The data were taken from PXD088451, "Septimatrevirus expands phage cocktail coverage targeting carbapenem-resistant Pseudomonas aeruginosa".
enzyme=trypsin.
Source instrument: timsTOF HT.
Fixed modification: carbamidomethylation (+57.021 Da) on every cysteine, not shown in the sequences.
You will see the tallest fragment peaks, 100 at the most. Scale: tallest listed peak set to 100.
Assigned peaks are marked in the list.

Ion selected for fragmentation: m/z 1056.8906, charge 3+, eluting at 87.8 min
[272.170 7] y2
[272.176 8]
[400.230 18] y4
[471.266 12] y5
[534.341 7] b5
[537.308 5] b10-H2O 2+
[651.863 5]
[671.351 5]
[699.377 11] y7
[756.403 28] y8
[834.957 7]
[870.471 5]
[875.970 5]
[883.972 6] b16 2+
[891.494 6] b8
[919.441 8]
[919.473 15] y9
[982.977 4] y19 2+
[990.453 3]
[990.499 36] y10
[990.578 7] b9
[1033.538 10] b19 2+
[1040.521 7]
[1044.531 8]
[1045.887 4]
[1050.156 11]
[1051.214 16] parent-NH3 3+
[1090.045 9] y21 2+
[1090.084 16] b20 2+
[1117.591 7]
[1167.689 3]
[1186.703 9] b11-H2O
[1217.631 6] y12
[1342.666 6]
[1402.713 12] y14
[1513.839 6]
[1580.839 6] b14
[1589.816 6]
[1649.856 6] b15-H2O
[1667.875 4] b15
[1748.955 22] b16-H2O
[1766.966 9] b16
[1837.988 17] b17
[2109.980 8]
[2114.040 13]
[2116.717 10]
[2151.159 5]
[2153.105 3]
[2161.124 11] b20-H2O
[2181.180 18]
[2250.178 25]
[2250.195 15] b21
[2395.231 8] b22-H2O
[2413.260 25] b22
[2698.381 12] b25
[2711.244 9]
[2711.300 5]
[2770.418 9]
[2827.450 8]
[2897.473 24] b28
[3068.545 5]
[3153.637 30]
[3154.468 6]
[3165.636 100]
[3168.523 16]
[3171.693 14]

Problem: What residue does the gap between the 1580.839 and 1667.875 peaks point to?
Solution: Subtraction gives 87.036, which matches the residue mass of serine (S) (87.032).

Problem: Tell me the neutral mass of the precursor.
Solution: That works out to 3167.650 Da: (m/z − 1.00728) × 3.

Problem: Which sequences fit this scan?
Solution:
1. HIALVTQQVTLFNDSVANNIAYGDLAGAPR (confidence 0.99)

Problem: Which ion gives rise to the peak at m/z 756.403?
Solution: Ion y8 is the peak at m/z 756.403: the last 8 residues (GDLAGAPR), charge 1+.

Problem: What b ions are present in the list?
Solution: b5, b8, b9, b14, b15, b16, b17, b19, b20, b21, b22, b25 and b28.

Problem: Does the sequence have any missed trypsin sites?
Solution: No, none.